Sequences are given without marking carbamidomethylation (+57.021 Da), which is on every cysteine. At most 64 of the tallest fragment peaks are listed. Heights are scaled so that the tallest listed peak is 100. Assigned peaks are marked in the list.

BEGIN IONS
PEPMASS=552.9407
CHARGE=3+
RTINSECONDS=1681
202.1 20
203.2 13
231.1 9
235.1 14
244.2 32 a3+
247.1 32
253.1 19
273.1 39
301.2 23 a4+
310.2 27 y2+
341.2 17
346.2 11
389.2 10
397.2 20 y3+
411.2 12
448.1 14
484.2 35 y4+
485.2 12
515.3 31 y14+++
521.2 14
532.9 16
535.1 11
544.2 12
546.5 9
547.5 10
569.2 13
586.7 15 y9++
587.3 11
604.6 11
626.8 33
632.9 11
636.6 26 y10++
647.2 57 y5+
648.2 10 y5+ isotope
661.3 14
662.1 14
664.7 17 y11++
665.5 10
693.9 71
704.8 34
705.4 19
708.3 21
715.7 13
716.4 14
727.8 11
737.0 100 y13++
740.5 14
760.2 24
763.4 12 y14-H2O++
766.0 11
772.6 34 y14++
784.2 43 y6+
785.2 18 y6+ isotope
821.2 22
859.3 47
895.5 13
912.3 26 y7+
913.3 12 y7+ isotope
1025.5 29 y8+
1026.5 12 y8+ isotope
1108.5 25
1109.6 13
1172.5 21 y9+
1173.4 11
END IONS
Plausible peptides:
#1 LASGGVM[Oxidation]LQHYSSYK: 99%
Calculated monoisotopic mass: 1655.7977 Da; Precursor error: +1.5 ppm; Protein match: N-acetyl-S-alkylcysteine monooxygenase (cmoO, O34846); Protein positions: 72-86

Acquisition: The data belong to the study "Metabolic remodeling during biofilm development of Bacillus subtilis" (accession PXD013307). Source organism: Bacillus subtilis subsp. subtilis NCIB 3610 = ATCC 6051 = DSM 10. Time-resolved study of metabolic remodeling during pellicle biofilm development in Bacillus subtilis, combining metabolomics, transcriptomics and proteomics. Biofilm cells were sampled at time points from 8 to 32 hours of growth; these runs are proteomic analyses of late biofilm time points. Experimental condition: strain: NCIB 3610; material: pellicle biofilm cells; time: 28 h. Digestion protease: trypsin. Fragmentation: HCD. Fragment tolerance: 0.5 m/z.